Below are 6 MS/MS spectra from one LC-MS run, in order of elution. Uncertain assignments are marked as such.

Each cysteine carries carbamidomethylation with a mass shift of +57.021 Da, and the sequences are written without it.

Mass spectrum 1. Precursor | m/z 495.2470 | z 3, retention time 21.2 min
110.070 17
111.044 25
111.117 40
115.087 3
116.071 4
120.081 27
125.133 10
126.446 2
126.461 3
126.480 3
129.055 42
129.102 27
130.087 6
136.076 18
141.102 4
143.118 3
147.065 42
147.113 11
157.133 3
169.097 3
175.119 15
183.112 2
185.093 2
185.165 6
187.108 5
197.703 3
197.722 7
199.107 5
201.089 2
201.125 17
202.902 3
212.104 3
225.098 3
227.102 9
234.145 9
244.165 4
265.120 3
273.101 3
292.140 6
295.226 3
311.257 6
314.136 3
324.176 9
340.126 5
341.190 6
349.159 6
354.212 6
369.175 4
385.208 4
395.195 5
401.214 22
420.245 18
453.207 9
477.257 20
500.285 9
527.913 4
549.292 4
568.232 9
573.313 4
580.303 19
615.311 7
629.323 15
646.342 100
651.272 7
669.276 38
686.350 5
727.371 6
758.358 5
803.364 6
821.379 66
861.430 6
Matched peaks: -
Sequence: none found
Observed mass: 1482.719 Da

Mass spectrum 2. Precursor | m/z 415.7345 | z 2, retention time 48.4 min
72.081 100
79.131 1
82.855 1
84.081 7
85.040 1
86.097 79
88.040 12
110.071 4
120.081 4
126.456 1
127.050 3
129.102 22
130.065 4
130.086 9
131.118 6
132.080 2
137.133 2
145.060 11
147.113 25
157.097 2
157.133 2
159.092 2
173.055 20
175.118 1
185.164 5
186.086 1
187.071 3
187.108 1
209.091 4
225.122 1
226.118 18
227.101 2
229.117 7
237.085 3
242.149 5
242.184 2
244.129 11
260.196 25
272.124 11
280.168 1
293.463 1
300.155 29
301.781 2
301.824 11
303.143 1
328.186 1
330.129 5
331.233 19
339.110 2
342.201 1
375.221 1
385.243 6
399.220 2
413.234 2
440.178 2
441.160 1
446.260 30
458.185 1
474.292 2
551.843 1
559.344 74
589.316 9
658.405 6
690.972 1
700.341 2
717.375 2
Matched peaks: -
Sequence: no peptide assigned
Observed mass: 829.454 Da

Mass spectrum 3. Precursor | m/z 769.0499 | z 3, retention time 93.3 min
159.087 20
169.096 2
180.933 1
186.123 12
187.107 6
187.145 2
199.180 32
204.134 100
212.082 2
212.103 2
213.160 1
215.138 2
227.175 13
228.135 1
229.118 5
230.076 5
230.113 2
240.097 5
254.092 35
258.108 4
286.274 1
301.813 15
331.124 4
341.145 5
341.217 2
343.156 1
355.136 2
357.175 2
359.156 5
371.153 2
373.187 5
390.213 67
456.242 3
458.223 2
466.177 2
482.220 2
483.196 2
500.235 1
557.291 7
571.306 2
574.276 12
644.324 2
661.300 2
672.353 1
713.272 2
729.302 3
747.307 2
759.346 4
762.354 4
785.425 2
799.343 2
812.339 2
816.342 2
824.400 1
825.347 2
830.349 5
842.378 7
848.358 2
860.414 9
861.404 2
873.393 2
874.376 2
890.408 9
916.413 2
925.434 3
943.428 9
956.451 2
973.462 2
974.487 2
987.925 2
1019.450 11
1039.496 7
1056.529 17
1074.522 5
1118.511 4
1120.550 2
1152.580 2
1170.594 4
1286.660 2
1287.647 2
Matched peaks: -
Sequence: no reliable match
Observed mass: 2304.128 Da
Several fragments fit a peptide of similar m/z: LINDTSDTLTLVEQTSWWGK, charge 3, m/z 769.72; its peaks: 204.13 is y2, 227.18 is b2, 341.22 is b3, 390.21 is y3, 456.24 is b4, 557.29 is b5, 644.32 is b6

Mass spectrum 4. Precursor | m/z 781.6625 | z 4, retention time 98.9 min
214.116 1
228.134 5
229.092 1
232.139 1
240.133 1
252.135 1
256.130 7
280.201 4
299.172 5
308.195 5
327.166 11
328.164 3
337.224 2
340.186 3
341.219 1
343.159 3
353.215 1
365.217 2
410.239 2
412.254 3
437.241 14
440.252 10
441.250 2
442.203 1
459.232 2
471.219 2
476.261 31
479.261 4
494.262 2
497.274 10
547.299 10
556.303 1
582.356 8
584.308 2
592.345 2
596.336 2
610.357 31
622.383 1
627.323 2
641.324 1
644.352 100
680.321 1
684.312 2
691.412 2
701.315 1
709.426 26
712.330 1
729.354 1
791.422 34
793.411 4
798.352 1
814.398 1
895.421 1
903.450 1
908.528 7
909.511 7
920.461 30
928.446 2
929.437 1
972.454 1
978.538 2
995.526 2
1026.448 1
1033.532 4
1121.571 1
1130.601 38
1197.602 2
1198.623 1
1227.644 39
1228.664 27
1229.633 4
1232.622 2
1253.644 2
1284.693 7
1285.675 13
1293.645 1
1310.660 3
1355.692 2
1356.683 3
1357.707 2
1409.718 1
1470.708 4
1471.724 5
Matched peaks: -
Sequence: unidentified
Observed mass: 3122.621 Da

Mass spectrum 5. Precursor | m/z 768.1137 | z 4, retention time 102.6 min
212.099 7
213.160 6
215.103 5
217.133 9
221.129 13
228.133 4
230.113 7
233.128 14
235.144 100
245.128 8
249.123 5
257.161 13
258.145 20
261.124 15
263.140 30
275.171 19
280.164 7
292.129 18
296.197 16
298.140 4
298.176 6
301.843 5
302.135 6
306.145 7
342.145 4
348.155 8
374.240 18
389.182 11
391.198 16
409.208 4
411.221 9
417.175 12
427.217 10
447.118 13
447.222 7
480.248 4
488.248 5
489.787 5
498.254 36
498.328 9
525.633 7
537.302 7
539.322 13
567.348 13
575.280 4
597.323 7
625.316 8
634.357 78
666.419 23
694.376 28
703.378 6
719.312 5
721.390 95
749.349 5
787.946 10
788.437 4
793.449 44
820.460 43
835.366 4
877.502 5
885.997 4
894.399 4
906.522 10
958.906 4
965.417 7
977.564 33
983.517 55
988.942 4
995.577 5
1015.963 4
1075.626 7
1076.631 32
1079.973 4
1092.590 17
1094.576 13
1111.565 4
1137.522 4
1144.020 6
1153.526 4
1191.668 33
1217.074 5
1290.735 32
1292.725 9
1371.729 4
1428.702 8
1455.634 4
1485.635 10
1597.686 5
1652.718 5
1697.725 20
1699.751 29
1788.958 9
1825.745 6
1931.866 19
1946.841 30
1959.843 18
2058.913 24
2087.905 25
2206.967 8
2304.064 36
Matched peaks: -
Sequence: no peptide assigned
Observed mass: 3068.426 Da

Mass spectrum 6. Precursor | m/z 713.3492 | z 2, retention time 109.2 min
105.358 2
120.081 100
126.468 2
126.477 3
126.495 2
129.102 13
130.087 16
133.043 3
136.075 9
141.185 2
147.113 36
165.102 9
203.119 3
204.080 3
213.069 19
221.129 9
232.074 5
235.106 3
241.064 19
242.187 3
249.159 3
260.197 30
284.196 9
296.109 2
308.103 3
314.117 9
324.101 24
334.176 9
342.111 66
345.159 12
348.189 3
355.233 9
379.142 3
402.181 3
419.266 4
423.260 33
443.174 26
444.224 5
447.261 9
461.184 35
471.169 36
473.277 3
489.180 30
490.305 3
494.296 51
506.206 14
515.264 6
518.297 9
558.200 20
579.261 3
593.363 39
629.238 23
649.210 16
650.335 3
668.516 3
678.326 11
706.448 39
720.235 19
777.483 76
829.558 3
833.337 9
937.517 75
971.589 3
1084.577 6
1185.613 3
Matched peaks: -
Sequence: not identified
Observed mass: 1424.684 Da

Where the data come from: Species of origin: Sordaria macrospora. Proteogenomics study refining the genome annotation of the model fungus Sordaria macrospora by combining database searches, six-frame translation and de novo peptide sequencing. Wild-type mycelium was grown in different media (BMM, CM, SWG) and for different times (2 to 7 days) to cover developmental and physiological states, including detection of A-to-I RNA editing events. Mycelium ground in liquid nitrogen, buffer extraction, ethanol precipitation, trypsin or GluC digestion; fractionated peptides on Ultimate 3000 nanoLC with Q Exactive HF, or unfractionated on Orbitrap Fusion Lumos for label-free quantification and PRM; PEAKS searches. Digestion of the proteins employed trypsin.